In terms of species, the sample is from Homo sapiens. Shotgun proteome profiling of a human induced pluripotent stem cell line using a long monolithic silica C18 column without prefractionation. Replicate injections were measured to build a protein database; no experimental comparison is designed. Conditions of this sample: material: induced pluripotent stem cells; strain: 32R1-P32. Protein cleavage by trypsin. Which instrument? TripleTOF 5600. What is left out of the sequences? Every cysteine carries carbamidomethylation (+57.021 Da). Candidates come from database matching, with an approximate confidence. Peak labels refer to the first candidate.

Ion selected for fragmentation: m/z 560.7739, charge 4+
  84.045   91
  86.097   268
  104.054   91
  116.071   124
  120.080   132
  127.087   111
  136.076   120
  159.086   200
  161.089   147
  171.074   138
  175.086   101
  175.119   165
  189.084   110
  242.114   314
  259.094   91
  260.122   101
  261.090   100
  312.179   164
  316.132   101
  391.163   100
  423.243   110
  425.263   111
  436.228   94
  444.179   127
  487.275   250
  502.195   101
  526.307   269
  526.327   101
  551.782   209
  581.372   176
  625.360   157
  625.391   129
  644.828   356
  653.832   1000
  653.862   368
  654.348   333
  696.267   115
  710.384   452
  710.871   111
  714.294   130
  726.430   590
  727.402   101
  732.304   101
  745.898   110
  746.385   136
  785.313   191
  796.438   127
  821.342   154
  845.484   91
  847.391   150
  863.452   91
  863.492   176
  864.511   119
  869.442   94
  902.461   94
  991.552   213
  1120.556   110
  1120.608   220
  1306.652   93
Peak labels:
y1	175.12
y2	312.18
y3	425.26
y4	526.31
y6	726.43
y7	863.49
y8	991.55
y9	1120.61
y10	1306.65
y10²⁺	653.83
y10³⁺	436.23
y11²⁺	710.38
y12²⁺	745.90
b2	189.08
b3	260.12
b4	391.16
b8	821.34
y7-H2O	845.48
y7-H2O²⁺	423.24
y8-H2O²⁺	487.28
y9-H2O²⁺	551.78
y10-H2O²⁺	644.83
b2-H2O	171.07
b3-H2O	242.11
b5-H2O	502.20
a2	161.09
int EE	259.09
int ME	261.09
int WE	316.13
imm E-H2O	84.05
imm L/I	86.10
imm M	104.05
Leading candidate: STAMEETAIWEQHTVTLHR (prob. 0.99)
Monoisotopic mass: 2239.0692 Da
Bonds covered: 14 of 18
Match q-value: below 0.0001
Source protein: Tight junction protein 1 (TJP1, Q07157)
Location: 10-28
Measured neutral mass: 2239.066 Da